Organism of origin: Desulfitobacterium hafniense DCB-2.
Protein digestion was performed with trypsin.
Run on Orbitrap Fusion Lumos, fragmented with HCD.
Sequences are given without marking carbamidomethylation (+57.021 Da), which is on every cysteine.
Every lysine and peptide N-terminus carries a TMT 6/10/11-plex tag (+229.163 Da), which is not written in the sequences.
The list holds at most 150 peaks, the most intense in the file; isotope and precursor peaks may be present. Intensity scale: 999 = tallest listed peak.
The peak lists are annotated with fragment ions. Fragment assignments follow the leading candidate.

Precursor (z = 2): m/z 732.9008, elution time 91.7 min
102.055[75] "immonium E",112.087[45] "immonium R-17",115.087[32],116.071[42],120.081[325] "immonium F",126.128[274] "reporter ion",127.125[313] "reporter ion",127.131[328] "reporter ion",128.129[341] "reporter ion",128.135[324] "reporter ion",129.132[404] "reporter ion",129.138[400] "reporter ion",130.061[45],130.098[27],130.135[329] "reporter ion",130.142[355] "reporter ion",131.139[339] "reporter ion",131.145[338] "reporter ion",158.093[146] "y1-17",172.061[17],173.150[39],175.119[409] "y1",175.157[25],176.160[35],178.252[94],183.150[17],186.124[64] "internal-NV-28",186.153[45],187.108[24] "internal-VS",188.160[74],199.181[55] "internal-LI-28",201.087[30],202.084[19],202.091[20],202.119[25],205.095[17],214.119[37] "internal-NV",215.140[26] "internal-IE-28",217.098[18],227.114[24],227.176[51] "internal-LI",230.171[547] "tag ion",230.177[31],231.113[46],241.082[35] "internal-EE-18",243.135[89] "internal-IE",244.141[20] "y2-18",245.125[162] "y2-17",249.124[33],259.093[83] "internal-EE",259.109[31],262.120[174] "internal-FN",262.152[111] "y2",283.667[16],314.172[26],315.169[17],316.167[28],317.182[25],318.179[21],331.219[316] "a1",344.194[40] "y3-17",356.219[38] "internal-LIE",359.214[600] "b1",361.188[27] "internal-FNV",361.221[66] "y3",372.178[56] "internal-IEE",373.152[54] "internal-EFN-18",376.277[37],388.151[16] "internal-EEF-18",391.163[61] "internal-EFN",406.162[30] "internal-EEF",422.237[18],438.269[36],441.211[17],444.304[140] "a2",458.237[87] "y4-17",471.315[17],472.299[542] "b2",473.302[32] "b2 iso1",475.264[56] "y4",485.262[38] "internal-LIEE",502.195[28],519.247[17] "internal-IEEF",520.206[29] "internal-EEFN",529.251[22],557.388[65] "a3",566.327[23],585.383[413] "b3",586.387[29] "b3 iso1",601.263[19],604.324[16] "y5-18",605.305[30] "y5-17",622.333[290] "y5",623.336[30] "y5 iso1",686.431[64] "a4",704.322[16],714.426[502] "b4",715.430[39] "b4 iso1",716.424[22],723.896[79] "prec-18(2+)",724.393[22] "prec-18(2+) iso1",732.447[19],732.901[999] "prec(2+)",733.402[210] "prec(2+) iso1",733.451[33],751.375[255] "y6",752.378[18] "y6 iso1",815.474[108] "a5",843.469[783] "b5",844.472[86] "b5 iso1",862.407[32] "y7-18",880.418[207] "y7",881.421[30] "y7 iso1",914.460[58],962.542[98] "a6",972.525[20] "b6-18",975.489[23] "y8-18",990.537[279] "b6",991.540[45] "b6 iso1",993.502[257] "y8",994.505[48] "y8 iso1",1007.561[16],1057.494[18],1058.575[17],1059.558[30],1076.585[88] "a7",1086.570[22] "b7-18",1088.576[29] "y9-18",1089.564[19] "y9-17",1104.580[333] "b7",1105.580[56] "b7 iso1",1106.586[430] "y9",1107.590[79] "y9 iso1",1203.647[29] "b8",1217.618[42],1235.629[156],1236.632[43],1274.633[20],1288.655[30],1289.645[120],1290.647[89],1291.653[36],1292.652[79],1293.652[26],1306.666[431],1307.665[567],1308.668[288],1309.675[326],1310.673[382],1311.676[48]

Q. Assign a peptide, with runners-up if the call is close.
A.
#1 ELIEEFNVSR, probability 0.99

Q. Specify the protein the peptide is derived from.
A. Transcriptional regulator, GntR family (Dhaf_4635, B8FXN5), residues 37 to 46.

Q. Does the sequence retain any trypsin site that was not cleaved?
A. No missed sites.

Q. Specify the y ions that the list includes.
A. y1, y2, y3, y4, y5, y6, y7, y8 and y9.